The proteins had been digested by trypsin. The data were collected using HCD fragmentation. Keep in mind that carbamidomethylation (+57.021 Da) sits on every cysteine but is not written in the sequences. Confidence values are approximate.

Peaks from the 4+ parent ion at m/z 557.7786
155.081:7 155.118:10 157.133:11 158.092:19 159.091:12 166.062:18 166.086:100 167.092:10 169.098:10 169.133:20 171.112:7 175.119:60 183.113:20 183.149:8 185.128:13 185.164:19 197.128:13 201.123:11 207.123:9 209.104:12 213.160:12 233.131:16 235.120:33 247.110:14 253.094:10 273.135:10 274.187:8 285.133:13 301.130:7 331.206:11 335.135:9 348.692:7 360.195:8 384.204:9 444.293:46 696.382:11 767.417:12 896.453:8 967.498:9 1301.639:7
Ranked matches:
1. VM[Oxidation]IVAPHYGNYAEAHDIGVR [0.99]
Elemental formula: C99H150N28O29S; Precursor error: +0.4 ppm; Backbone bonds with an ion: 11 of 19; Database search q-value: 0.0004; Stretches of unproven order: V1-M2, V4-Y8, G9-Y11, H15-D16
Peak annotations: 158.092: y1-17; 175.119: y1; 183.113: b2-64; 247.110: b2; 274.187: y2; 331.206: y3; 335.135: int. YGN; 348.692: y6(2+); 360.195: b3; 444.293: y4; 696.382: y6; 767.417: y7; 896.453: y8; 967.498: y9; 1301.639: y12